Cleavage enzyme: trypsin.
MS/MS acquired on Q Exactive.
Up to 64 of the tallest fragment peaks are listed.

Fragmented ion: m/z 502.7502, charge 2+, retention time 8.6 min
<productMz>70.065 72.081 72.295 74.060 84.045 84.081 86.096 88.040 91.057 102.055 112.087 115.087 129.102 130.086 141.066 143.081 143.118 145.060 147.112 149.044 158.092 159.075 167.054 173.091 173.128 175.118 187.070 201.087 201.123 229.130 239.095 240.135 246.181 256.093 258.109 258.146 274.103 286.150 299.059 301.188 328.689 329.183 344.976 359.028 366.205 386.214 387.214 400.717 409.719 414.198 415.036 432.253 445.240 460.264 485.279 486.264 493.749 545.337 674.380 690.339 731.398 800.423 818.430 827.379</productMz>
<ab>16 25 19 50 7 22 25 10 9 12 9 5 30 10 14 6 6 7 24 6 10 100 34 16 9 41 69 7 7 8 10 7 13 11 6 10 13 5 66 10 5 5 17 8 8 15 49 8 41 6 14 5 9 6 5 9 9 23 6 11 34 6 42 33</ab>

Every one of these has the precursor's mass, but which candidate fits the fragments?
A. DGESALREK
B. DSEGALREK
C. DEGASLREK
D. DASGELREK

The answer is D, DASGELREK.

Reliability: confident
Labelled peaks: 84.045 -> immonium E-H2O | 84.081 -> immonium K-NH3 | 86.096 -> immonium L/I | 88.040 -> a1 | 102.055 -> immonium E | 112.087 -> immonium R-NH3 | 129.102 -> y1-H2O | 130.086 -> y1-NH3 | 145.060 -> int SG | 147.112 -> y1 | 159.075 -> a2 | 187.070 -> b2 | 256.093 -> b3-H2O | 258.146 -> y2-H2O | 274.103 -> b3 | 286.150 -> int RE | 328.689 -> y5-H2O²⁺ | 329.183 -> y5-NH3²⁺ | 366.205 -> y6²⁺ | 400.717 -> y7-H2O²⁺ | 409.719 -> y7²⁺ | 432.253 -> y3 | 445.240 -> y8²⁺ | 493.749 -> p-H2O²⁺ | 545.337 -> y4 | 674.380 -> y5 | 731.398 -> y6 | 800.423 -> y7-H2O | 818.430 -> y7